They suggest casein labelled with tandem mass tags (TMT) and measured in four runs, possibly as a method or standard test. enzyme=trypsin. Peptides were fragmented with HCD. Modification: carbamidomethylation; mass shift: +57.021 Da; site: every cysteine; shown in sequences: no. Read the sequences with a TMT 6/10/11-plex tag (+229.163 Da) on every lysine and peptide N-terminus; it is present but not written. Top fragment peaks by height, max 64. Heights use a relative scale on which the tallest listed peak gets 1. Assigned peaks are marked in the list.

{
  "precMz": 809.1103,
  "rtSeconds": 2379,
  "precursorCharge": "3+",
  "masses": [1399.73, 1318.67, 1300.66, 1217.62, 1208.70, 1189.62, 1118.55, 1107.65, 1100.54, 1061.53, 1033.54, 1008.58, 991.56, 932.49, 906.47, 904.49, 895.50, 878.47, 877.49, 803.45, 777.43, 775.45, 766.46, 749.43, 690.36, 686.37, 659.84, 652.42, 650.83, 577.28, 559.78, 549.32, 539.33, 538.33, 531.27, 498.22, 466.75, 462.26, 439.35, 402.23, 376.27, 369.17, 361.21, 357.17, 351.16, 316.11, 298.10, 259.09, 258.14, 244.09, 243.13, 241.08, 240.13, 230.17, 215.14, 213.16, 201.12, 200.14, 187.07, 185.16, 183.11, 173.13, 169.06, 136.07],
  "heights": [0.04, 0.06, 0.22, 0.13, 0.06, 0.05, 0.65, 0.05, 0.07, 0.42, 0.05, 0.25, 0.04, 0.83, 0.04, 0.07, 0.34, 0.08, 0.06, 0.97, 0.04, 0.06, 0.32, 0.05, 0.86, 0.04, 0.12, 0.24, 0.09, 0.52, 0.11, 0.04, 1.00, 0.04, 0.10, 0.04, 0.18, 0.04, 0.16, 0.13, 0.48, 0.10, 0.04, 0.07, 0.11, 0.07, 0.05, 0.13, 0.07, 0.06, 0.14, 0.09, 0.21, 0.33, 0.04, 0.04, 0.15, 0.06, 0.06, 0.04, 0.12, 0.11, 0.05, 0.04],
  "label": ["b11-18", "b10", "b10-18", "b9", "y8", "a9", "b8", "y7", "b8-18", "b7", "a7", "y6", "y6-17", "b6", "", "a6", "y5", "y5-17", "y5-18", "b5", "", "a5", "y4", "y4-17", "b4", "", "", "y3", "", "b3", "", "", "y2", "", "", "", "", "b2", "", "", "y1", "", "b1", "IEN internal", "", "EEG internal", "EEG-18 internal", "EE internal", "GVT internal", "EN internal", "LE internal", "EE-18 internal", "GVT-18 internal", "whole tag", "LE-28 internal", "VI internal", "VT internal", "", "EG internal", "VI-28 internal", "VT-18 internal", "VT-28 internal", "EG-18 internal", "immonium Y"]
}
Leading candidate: MTDLLEEGVTVIENIYK
Confidence: 99%
Modifications: only the fixed ones | Error: -5.6 ppm | Intensity explained: 88% | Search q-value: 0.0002 | Precursor neutral mass: 2424.309 Da | Stretches of unproven order: none